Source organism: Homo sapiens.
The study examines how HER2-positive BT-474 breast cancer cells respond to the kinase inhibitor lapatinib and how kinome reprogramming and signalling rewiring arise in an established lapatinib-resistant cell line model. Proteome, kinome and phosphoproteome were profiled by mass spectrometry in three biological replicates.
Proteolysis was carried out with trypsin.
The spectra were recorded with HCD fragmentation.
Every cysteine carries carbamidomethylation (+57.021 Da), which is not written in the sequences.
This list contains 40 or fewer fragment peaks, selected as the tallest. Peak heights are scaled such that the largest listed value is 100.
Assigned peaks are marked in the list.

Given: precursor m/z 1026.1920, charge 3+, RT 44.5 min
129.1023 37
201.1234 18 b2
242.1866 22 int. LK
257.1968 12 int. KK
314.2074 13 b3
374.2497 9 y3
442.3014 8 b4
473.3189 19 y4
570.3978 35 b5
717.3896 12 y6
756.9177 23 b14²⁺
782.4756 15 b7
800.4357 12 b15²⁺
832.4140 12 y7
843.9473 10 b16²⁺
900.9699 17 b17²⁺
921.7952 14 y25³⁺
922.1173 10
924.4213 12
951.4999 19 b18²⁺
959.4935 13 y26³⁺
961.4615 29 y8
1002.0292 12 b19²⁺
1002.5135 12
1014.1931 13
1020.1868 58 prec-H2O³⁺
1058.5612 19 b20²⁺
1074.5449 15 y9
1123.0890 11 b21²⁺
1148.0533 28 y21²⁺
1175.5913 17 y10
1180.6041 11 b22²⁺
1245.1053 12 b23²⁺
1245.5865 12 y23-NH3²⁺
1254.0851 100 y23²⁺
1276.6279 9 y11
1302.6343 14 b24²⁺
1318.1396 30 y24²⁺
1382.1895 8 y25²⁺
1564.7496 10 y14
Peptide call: SLLKKPDGVKESTESSNTTIEDEDVKAR [0.99]
Modifications: none; Precursor error: -1.0 ppm; Cleavages seen: 17 of 27; Protein: Calcium/calmodulin-dependent protein kinase type II subunit delta (CAMK2D, Q13557); Residues: 319-346; Organism: Homo sapiens; Measured neutral mass: 3075.554 Da; Order taken from the database: S1-L2, P6-D7, G8-E14, K26-R28